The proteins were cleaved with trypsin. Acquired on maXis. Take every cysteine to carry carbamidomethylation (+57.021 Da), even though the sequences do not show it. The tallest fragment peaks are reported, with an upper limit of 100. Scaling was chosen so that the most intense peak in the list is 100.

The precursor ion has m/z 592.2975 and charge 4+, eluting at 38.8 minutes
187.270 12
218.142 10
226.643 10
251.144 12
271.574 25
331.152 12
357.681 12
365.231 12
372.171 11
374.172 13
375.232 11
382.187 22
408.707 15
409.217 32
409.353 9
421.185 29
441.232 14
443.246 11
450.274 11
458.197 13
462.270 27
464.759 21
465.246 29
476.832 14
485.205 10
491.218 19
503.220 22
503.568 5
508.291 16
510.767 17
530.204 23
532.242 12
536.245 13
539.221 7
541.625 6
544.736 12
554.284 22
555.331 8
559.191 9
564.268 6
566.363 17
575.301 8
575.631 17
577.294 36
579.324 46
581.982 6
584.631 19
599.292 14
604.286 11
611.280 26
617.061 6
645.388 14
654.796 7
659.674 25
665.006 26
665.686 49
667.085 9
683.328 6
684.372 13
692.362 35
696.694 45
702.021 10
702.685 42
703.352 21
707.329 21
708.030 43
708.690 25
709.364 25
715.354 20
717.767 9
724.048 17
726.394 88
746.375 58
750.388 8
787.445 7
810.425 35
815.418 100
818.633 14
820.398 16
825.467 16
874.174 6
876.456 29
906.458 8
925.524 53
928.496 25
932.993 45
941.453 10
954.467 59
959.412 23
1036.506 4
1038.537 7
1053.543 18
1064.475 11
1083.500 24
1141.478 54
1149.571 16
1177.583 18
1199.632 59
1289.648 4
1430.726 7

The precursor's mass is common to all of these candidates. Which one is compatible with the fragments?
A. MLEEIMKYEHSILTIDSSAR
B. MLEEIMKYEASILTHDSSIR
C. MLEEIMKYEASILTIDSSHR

Answer: B, MLEEIMKYEASILTHDSSIR.

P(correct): 99%
Fragment assignments:
| m/z | ion |
|---|---|
| 1199.632 | y11+ |
| 746.375 | y13++ |
| 708.030 | y18+++ |
| 577.294 | y5+ |
| 810.425 | y14++ |
| 462.270 | y4+ |
| 665.006 | y17+++ |
| 611.280 | b10-NH3++ |
| 928.496 | y8+ |
| 503.220 | b4+ |
| 374.172 | b3+ |
| 357.681 | y6++ |
| 375.232 | y3+ |
| 485.205 | b4-H2O+ |
| 654.796 | b11-NH3++ |